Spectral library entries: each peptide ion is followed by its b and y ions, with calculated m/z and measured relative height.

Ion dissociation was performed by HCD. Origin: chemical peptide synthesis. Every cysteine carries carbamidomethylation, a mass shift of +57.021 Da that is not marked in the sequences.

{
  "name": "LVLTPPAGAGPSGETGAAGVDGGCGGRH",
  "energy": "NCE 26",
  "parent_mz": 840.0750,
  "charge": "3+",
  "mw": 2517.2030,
  "x": [156.077, 213.160, 326.244, 350.651, 408.164, 427.292, 486.209, 521.728, 524.344, 557.246, 585.757, 586.251, 636.281, 643.273, 700.294, 815.321, 821.355, 849.866, 885.385, 913.895, 914.390, 949.414, 971.411, 997.940, 1042.448, 1046.467, 1096.990, 1113.485, 1153.533, 1170.507, 1271.555],
  "relInt": [9, 162, 90, 31, 14, 156, 15, 12, 9, 8, 8, 6, 8, 9, 64, 59, 26, 26, 13, 31, 40, 15, 34, 135, 22, 999, 100, 5, 66, 8, 6],
  "ion": ["y_1", "b_2", "b_3", "y_7++", "y_8++", "b_4", "y_10++", "y_11++", "b_5", "y_12++", "y_13++", "y_5", "y_14++", "y_6", "y_7", "y_8", "y_18++", "y_19++", "y_20++", "y_21++", "y_9", "y_22++", "y_10", "y_23++", "y_11", "y_24++", "y_25++", "y_12", "y_26++", "y_13", "y_14"]
}

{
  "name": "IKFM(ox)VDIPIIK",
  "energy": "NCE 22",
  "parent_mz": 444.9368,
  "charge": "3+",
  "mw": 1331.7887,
  "x": [147.113, 235.670, 242.186, 260.197, 268.649, 292.213, 318.183, 373.281, 375.696, 399.260, 432.238, 470.334, 472.778, 480.765, 536.290, 537.307, 546.312, 583.418, 610.360, 635.359, 698.445, 750.385, 797.513, 863.470, 944.549, 960.522, 1073.606, 1091.617],
  "relInt": [70, 431, 70, 102, 40, 27, 50, 42, 355, 19, 60, 999, 17, 40, 78, 33, 200, 192, 859, 36, 221, 502, 71, 146, 5, 6, 40, 5],
  "ion": ["y_1", "y_4++", "b_2", "y_2", "b_4++", "y_5++", "b_5++", "y_3", "b_6++", "y_7++", "b_7++", "y_4", "y_8++", "b_8++", "b_4", "b_9++", "y_9++", "y_5", "y_10++", "b_5", "y_6", "b_6", "y_7", "b_7", "y_8", "b_8", "b_9", "y_9"]
}

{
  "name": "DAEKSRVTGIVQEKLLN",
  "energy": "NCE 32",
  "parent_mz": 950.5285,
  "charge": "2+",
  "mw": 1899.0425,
  "x": [133.061, 187.071, 246.145, 316.114, 472.743, 487.324, 529.285, 578.820, 616.366, 642.849, 687.342, 707.370, 771.418, 786.410, 827.960, 843.493, 884.502, 887.458, 893.015, 944.480, 1057.564, 1156.632, 1284.691, 1413.733],
  "relInt": [32, 39, 31, 35, 25, 93, 55, 71, 43, 132, 29, 230, 456, 50, 999, 37, 630, 44, 40, 52, 235, 270, 125, 118],
  "ion": ["y_1", "b_2", "y_2", "b_3", "b_9++", "y_4", "b_10++", "b_11++", "y_5", "b_12++", "b_6", "b_13++", "b_14++", "b_7", "b_15++", "y_7", "b_16++", "b_8", "y_16++", "b_9", "b_10", "b_11", "b_12", "b_13"]
}

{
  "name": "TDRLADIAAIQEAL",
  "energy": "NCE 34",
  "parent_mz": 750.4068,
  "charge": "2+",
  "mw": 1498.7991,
  "x": [132.102, 203.139, 217.082, 332.182, 373.183, 393.211, 428.730, 460.240, 464.248, 486.267, 520.790, 557.304, 573.324, 584.820, 649.341, 672.331, 785.415, 856.452, 927.489, 1040.573, 1168.632, 1297.675, 1368.712],
  "relInt": [166, 127, 4, 18, 25, 38, 149, 33, 154, 16, 27, 49, 7, 7, 79, 310, 143, 310, 999, 426, 139, 60, 15],
  "ion": ["y_1", "y_2", "b_2", "y_3", "b_3", "b_7++", "b_8++", "y_4", "b_9++", "b_4", "b_10++", "b_5", "y_5", "b_11++", "b_12++", "b_6", "b_7", "b_8", "b_9", "b_10", "b_11", "b_12", "b_13"]
}

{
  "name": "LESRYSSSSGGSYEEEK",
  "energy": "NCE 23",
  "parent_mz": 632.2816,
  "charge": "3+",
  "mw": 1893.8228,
  "x": [147.113, 243.134, 276.155, 449.693, 493.209, 499.233, 527.744, 534.241, 536.725, 556.254, 580.241, 599.770, 697.304, 784.336, 823.394, 826.855, 841.357, 891.377, 898.379, 910.427, 985.411, 1072.443],
  "relInt": [170, 322, 61, 100, 195, 82, 89, 105, 178, 101, 50, 188, 257, 302, 201, 999, 469, 287, 695, 235, 288, 66],
  "ion": ["y_1", "b_2", "y_2", "y_8++", "y_9++", "b_9++", "b_10++", "y_4", "y_10++", "b_11++", "y_11++", "b_12++", "y_5", "y_6", "b_7", "y_15++", "y_7", "y_16++", "y_8", "b_8", "y_9", "y_10"]
}

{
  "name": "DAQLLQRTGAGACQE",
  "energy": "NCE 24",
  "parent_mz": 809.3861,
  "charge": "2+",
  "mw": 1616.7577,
  "x": [148.060, 187.071, 276.119, 315.130, 413.233, 428.214, 436.150, 507.187, 539.241, 541.298, 556.296, 564.208, 591.815, 635.245, 652.325, 669.357, 671.830, 692.267, 716.354, 735.860, 751.873, 793.315, 825.458, 926.505, 949.416, 983.527, 1054.564, 1077.474, 1111.585, 1182.623, 1190.558, 1303.642, 1342.653],
  "relInt": [47, 147, 553, 915, 39, 999, 999, 125, 30, 549, 104, 419, 183, 235, 92, 112, 104, 436, 215, 184, 59, 418, 751, 615, 700, 391, 785, 905, 228, 855, 515, 194, 293],
  "ion": ["y_1", "b_2", "y_2", "b_3", "b_7++", "b_4", "y_3", "y_4", "y_10++", "b_5", "b_11++", "y_5", "b_12++", "y_6", "y_12++", "b_6", "b_13++", "y_7", "y_13++", "b_14++", "y_14++", "y_8", "b_7", "b_8", "y_9", "b_9", "b_10", "y_10", "b_11", "b_12", "y_11", "y_12", "b_13"]
}

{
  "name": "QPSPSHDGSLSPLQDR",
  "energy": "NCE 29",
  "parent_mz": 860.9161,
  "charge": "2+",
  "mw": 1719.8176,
  "x": [175.119, 226.119, 290.146, 418.204, 612.802, 628.341, 656.318, 704.844, 715.373, 748.360, 828.457, 915.489, 972.511, 1087.538, 1224.597, 1311.629, 1408.682, 1495.714],
  "relInt": [765, 52, 140, 150, 551, 778, 153, 610, 459, 550, 317, 172, 999, 666, 191, 154, 268, 223],
  "ion": ["y_1", "b_2", "y_2", "y_3", "y_11++", "y_5", "y_12++", "y_13++", "y_6", "y_14++", "y_7", "y_8", "y_9", "y_10", "y_11", "y_12", "y_13", "y_14"]
}

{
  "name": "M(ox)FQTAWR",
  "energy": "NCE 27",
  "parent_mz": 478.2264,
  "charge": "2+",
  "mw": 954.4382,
  "x": [175.119, 295.111, 331.174, 361.198, 404.709, 423.170, 432.235, 524.217, 533.283, 595.254, 661.342, 808.410],
  "relInt": [161, 233, 23, 190, 6, 146, 288, 23, 754, 5, 999, 301],
  "ion": ["y_1", "b_2", "y_5++", "y_2", "y_6++", "b_3", "y_3", "b_4", "y_4", "b_5", "y_5", "y_6"]
}

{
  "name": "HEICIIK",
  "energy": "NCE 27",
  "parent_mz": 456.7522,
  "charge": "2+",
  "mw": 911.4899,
  "x": [147.113, 260.197, 267.109, 270.615, 327.157, 373.281, 380.193, 383.699, 533.312, 540.224, 646.396, 653.308, 766.392, 775.438],
  "relInt": [817, 354, 623, 247, 45, 63, 237, 10, 107, 853, 436, 999, 266, 469],
  "ion": ["y_1", "y_2", "b_2", "b_4++", "b_5++", "y_3", "b_3", "b_6++", "y_4", "b_4", "y_5", "b_5", "b_6", "y_6"]
}

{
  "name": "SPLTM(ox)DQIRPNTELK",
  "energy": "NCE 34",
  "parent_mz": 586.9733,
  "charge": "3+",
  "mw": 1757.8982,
  "x": [147.113, 185.092, 260.197, 298.176, 389.239, 399.224, 429.246, 490.287, 549.817, 607.330, 680.848, 701.383, 731.372, 750.362, 787.914, 836.440, 857.484, 970.568, 1098.627, 1213.654],
  "relInt": [457, 540, 595, 135, 14, 51, 19, 18, 217, 210, 270, 177, 999, 46, 585, 53, 106, 66, 45, 98],
  "ion": ["y_1", "b_2", "y_2", "b_3", "y_3", "b_4", "y_7++", "y_4", "y_9++", "y_10++", "y_11++", "y_6", "y_12++", "b_13++", "y_13++", "y_14++", "y_7", "y_8", "y_9", "y_10"]
}